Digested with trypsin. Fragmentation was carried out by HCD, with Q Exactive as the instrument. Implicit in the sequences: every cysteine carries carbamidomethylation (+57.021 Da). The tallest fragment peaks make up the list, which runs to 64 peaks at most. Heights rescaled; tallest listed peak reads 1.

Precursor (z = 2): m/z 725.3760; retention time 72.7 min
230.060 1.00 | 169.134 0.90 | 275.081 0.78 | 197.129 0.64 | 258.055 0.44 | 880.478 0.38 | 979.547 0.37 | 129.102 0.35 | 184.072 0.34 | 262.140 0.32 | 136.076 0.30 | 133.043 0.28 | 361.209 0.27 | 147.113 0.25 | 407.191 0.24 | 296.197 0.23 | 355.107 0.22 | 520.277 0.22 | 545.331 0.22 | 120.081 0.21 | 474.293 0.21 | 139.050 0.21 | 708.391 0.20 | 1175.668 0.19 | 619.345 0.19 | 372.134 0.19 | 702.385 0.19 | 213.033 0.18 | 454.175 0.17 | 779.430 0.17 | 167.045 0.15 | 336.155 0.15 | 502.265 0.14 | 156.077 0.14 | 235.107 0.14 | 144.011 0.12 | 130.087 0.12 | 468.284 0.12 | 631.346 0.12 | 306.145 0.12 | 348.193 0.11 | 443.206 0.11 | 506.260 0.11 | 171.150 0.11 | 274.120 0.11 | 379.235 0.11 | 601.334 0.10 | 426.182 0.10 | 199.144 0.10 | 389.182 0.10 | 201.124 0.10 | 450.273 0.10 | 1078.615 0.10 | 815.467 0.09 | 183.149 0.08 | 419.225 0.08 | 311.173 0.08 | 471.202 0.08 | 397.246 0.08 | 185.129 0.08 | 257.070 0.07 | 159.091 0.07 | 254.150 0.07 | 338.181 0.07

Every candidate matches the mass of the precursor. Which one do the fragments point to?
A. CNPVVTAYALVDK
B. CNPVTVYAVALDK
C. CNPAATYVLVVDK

The answer is CNPVVTAYALVDK, option A.

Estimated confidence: very high
Marked peaks:
ion	m/z
y(1)-H2O	129.102
y(1)-NH3	130.087
a(1)	133.043
Imm-Y	136.076
y(1)	147.113
b(2)-H2O	257.070
b(2)-NH3	258.055
y(2)	262.140
b(2)	275.081
int PVV	296.197
int AYA	306.145
int NPV	311.173
int TAY	336.155
int YAL	348.193
b(3)-NH3	355.107
y(3)	361.209
b(3)	372.134
int PVVT	397.246
int TAYA	407.191
a(4)	443.206
b(4)-NH3	454.175
int PVVTA	468.284
b(4)	471.202
y(4)	474.293
y(5)	545.331
int PVVTAY	631.346
y(6)	708.391
y(7)	779.430
y(8)	880.478
y(9)	979.547
y(10)	1078.615
y(11)	1175.668